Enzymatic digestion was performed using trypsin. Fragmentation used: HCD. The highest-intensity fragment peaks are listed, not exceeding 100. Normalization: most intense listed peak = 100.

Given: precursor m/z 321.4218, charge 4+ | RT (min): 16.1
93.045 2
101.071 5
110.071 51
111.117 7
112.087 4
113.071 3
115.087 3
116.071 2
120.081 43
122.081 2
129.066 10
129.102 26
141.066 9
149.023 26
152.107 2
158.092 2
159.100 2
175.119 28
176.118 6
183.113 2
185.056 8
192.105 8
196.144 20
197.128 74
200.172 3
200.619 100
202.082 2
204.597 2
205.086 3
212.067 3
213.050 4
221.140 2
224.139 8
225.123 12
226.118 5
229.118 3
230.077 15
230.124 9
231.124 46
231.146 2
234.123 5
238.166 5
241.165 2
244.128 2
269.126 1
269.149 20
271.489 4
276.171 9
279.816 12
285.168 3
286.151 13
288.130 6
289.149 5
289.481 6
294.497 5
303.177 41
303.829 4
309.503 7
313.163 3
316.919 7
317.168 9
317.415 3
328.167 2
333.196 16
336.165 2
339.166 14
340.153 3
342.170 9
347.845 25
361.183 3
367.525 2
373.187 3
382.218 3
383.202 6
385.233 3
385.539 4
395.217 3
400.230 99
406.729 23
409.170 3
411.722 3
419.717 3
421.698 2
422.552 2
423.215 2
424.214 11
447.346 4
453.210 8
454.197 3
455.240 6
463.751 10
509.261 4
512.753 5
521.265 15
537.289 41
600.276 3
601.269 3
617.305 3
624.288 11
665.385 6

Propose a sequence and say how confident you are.
QLDNFKHPQR
Confidence: 99%
Not ruled out: n/a

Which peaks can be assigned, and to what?
y1+ +R = 175.12; y2+ +Q = 303.18; y3+ +P = 400.23; y3++ = 200.62; y4+ +H = 537.29; y4++ = 269.15; y5+ +K = 665.39; y5++ = 333.20; y6++ +F = 406.73; y6+++ = 271.49; y7++ +N = 463.75; y7+++ = 309.50; y8++ +D = 521.27; y8+++ = 347.85; y9+++ +L = 385.54; y1-NH3+ = 158.09; y2-H2O+ = 285.17; y2-NH3+ = 286.15; y3-H2O+ = 382.22; y3-NH3+ = 383.20; y3-NH3++ = 192.11; y7-NH3++ = 455.24; y8-NH3++ = 512.75; b2-H2O+ = 224.14; b2-NH3+ = 225.12; b3-H2O+ = 339.17; b3-NH3+ = 340.15; b4-H2O+ = 453.21; b4-NH3+ = 454.20; b5-H2O+ = 600.28; a1+ = 101.07; prec-H2O++++ = 316.92; prec-NH3++++ = 317.17; int DN-CO = 202.08; int PQ = 226.12; int LD = 229.12; int DN = 230.08; int FK = 276.17; Imm-H = 110.07; Imm-R-NH3 = 112.09; Imm-F = 120.08

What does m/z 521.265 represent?
The ion y8++ accounts for m/z 521.265: the last 8 residues (DNFKHPQR), charge 2+.